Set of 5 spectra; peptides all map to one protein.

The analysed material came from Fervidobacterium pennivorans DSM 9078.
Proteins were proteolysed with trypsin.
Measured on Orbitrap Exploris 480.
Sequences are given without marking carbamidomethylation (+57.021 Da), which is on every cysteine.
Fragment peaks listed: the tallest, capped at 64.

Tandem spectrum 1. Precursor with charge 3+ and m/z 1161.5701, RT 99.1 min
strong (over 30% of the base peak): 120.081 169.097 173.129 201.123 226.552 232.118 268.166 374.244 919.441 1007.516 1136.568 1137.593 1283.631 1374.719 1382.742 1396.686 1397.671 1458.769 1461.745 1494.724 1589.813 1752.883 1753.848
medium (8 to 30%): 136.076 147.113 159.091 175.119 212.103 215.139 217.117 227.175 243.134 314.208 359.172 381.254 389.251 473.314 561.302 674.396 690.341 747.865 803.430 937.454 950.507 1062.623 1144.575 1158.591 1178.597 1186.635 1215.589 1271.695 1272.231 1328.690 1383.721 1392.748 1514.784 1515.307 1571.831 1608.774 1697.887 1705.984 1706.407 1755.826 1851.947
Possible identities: {"SIIEYTNSHIGIWNVFNPNFEGFIEGDITR": 0.99}
Fragment ions: 175.119 = y1 | 389.251 = y3 | 561.302 = y5 | 690.341 = y6 | 803.430 = y7 | 950.507 = y8 | 1007.516 = y9 | 1136.568 = y10 | 1283.631 = y11 | 1397.671 = y12 | 1494.724 = y13 | 747.865 = y13++ | 1608.774 = y14 | 1755.826 = y15 | 201.123 = b2 | 314.208 = b3 | 1158.591 = b10 | 1215.589 = b11 | 1328.690 = b12 | 1514.784 = b13 | 919.441 = y16-NH3++ | 173.129 = a2 | 212.103 = NP internal | 215.139 = IT internal | 227.175 = II internal | 243.134 = IE internal | 359.172 = FNP internal | 120.081 = Imm-F | 136.076 = Imm-Y | 159.091 = Imm-W

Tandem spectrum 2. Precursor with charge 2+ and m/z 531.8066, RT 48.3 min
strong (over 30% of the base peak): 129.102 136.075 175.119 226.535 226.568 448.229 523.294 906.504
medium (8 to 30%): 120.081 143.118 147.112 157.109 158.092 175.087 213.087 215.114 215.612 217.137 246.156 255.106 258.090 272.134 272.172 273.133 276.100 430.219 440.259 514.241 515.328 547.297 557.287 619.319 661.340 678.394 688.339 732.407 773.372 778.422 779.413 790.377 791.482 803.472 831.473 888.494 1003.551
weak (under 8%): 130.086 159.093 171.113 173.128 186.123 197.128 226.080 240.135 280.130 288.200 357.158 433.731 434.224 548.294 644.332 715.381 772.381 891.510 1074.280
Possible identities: {"RDLYALVGR": 0.99}
Fragment ions: 175.119 = y1 | 515.328 = y5 | 678.394 = y6 | 791.482 = y7 | 906.504 = y8 | 272.134 = b2 | 619.319 = b5 | 732.407 = b6 | 831.473 = b7 | 888.494 = b8 | 157.109 = y1-H2O | 158.092 = y1-NH3 | 215.114 = y2-NH3 | 255.106 = b2-NH3 | 715.381 = b6-NH3 | 803.472 = a7 | 523.294 = precursor-NH3++ | 136.075 = Imm-Y

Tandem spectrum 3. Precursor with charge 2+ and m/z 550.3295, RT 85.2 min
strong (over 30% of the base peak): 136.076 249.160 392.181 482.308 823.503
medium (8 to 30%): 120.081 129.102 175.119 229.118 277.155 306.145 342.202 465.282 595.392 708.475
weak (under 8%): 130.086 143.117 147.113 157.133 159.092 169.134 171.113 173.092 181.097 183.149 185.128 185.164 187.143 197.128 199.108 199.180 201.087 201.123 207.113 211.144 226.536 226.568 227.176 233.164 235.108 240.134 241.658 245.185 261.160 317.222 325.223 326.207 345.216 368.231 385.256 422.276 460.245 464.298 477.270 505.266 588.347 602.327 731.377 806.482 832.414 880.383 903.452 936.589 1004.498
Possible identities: {"YLDLIPPLR": 0.99}
Fragment ions: 175.119 = y1 | 385.256 = y3 | 482.308 = y4 | 241.658 = y4++ | 595.392 = y5 | 708.475 = y6 | 823.503 = y7 | 936.589 = y8 | 277.155 = b2 | 392.181 = b3 | 505.266 = b4 | 368.231 = y3-NH3 | 464.298 = y4-H2O | 465.282 = y4-NH3 | 806.482 = y7-NH3 | 249.160 = a2 | 477.270 = a4 | 183.149 = IP-CO internal | 199.180 = LI-CO internal | 201.123 = LD-CO internal | 211.144 = IP internal | 227.176 = LI internal | 229.118 = LD internal | 342.202 = LDL internal | 136.076 = Imm-Y

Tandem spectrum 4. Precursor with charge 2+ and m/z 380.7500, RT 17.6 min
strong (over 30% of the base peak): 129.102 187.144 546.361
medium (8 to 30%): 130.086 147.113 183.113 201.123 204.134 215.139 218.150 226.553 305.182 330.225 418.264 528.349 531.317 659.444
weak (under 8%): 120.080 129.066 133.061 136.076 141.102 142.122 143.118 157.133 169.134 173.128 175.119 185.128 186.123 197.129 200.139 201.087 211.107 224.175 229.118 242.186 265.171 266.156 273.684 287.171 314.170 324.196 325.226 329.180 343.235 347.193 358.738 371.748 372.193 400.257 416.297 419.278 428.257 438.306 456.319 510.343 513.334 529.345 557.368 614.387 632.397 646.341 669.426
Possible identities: {"TLKLTGK": 0.95}
Fragment ions: 147.113 = y1 | 204.134 = y2 | 305.182 = y3 | 418.264 = y4 | 546.361 = y5 | 273.684 = y5++ | 659.444 = y6 | 330.225 = y6++ | 215.139 = b2 | 343.235 = b3 | 456.319 = b4 | 557.368 = b5 | 614.387 = b6 | 129.102 = y1-H2O | 130.086 = y1-NH3 | 186.123 = y2-H2O | 287.171 = y3-H2O | 400.257 = y4-H2O | 201.123 = y4-NH3++ | 528.349 = y5-H2O | 265.171 = y5-NH3++ | 197.129 = b2-H2O | 325.226 = b3-H2O | 438.306 = b4-H2O | 187.144 = a2 | 371.748 = precursor-H2O++ | 242.186 = LK internal

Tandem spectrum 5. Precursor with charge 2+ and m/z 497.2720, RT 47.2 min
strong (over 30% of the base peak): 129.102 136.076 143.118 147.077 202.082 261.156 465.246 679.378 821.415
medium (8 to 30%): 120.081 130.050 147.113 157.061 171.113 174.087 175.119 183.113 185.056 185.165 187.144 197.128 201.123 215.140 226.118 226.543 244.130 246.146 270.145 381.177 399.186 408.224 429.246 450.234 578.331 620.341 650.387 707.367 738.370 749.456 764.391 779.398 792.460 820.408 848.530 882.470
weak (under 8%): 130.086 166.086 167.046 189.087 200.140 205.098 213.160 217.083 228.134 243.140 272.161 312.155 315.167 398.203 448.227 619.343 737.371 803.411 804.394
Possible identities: {"SNITIGFNK": 0.99}
Fragment ions: 147.113 = y1 | 261.156 = y2 | 408.224 = y3 | 465.246 = y4 | 578.331 = y5 | 679.378 = y6 | 792.460 = y7 | 202.082 = b2 | 315.167 = b3 | 129.102 = y1-H2O | 130.086 = y1-NH3 | 244.130 = y2-NH3 | 185.056 = b2-NH3 | 398.203 = b4-H2O | 399.186 = b4-NH3 | 174.087 = a2 | 272.161 = TIG internal | 120.081 = Imm-F

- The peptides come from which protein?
  5'-nucleotidase/2',3'-cyclic phosphodiesterase-like hydrolase (Ferpe_1001, H9UC67).

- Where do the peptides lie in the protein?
  SNITIGFNK (327-335), SIIEYTNSHIGIWNVFNPNFEGFIEGDITR (352-381), RDLYALVGR (382-390), TLKLTGK (396-402), YLDLIPPLR (585-593).

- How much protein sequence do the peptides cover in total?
  64 of 599 residues, which is 11%.